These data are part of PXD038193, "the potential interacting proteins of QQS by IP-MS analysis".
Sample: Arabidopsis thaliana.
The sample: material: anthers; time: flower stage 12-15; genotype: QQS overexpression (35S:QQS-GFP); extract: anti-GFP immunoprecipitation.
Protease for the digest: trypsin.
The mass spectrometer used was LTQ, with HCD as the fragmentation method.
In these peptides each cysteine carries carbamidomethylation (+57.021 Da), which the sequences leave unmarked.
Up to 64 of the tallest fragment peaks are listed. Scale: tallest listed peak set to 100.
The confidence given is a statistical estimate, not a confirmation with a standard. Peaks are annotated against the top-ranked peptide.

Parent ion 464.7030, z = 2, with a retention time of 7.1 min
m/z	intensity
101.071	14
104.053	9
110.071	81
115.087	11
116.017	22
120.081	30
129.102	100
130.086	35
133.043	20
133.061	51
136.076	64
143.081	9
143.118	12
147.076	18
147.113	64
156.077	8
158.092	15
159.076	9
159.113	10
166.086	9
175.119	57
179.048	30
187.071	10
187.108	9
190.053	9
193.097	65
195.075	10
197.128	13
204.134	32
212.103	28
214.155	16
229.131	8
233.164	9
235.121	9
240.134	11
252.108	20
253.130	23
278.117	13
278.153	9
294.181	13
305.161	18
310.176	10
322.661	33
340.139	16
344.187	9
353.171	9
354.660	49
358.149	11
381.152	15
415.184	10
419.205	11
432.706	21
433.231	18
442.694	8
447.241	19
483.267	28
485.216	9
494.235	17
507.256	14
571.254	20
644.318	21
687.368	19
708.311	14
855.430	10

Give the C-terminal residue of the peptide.
K, lysine.

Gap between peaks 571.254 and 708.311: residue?
That is a gap of 137.057, so it matches histidine (H) (residue mass 137.059).

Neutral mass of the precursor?
From (m/z − 1.00728) × 2 we get 927.391 Da.

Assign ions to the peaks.
147.113: y1
310.176: y2
571.254: y4
708.311: y5
354.660: y5++
358.149: b3
129.102: y1-H2O
130.086: y1-NH3
507.256: y4-CH4SO
644.318: y5-CH4SO
322.661: y5-CH4SO++
340.139: b3-H2O
193.097: a2
432.706: precursor-CH4SO++
104.053: imm M
110.071: imm H
136.076: imm Y

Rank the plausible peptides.
#1 GYHNM(+15.99)YK (confidence 95%)

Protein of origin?
Large ribosomal subunit protein eL20y (RPL18AB, P51418), residues 88 to 94 (other genes whose proteins hold it: 8).

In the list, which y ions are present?
y1, y2, y4 and y5.